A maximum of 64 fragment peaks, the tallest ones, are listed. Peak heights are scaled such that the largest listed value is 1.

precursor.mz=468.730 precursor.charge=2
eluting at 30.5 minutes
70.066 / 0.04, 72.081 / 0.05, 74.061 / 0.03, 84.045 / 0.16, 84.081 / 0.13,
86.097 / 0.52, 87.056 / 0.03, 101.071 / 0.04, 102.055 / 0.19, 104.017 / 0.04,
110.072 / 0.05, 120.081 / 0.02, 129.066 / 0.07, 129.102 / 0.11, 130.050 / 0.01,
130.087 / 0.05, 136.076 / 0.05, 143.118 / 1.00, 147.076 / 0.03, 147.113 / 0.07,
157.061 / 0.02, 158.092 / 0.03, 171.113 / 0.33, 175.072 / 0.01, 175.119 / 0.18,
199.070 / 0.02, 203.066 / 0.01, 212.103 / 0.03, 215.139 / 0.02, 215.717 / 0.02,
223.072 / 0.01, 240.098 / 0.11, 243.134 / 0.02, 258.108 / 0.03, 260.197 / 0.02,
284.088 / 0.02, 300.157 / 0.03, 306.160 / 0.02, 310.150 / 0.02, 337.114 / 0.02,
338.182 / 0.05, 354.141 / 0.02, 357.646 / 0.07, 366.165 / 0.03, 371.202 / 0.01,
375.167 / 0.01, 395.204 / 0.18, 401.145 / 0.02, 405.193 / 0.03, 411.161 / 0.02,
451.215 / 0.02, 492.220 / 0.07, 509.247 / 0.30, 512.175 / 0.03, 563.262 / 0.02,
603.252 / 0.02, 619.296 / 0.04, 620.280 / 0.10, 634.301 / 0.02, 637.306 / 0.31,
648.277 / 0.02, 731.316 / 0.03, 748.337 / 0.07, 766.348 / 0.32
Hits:
1) GLEQNGYR 99%
Modifications: none
Formula: C39H61N13O14
Theoretical neutral mass: 935.4461 Da
Protein's organism: Segatella baroniae
Precursor neutral mass: 935.445 Da
Order not shown by the fragments: G1-L2
Peak identities: immonium E-H2O (84.045), immonium L/I (86.097), immonium N (87.056), immonium Q (101.071), immonium E (102.055), immonium Y (136.076), a2 (143.118), y1-NH3 (158.092), b2 (171.113), y1 (175.119), internal-LE-CO (215.139), internal-EQ-H2O (240.098), internal-LE (243.134), internal-EQ (258.108), b3 (300.157), y2 (338.182), y6-NH3 2+ (375.167), y3 (395.204), y4-NH3 (492.220), y4 (509.247), y5-NH3 (620.280), y5 (637.306), y6-H2O (748.337), y6 (766.348)

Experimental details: The material is from Segatella baroniae B14. Recorded for this sample: strain: B14; material: cells; medium: M2-B. The proteins underwent trypsin digestion. MS instrument: Q Exactive HF | fragmentation: HCD.